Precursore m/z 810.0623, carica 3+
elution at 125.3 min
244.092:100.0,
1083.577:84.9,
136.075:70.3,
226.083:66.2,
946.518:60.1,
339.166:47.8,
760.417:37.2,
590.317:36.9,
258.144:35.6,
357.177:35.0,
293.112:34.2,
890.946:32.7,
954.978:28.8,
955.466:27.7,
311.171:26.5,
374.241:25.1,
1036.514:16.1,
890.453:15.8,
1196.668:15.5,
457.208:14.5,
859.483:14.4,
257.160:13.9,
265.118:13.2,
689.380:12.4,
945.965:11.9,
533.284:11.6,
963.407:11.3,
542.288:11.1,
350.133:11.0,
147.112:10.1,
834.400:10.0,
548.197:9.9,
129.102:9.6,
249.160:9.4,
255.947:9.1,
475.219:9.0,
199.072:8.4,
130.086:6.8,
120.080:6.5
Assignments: y1 +K 147.112, y3 +VQ 374.241, y5 +SE 590.317, y6 +V 689.380, y7 +A 760.417, y8 +V 859.483, y9 +S 946.518, y10 +H 1083.577, y10^2 542.288, y11 +I 1196.668, y16^2 890.453, y17^2 +E 954.978, y18^2 +Y 1036.514, b2 +EN 244.092, b3 +L 357.177, y1-18 129.102, y1-17 130.086, y2-18 257.160, y2-17 258.144, y10-18^2 533.284, y17-18^2 945.965, b2-18 226.083, b3-18 339.166, int. YE-28 265.118, int. YE 293.112, int. EYG 350.133, immonium F 120.080, immonium Y 136.075
Ranking:
1) ENLYEYGESFIHSVAVSEVQK (prob. 99%)
Elemental formula: C109H162N26O37 | Precursor mass error: +2.3 ppm | Bond coverage: 13 of 20 | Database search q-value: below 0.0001 | Protein: Paternally-expressed gene 3 protein (PEG3, Q9GZU2) | Species: Homo sapiens | Neutral mass: 2427.165 Da | Order taken from the database: E1-N2, Y6-F10, S17-E18, V19-Q20

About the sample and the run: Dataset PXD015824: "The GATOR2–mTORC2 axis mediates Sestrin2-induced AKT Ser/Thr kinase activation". Origin (species): Homo sapiens. Recorded for this sample: strain: HepG2; material: cell lysate; extract: anti-Flag pull-down; time: 24 h after adenovirus. Proteolysis was carried out with trypsin. Acquisition details: instrument Orbitrap Fusion, fragmentation HCD.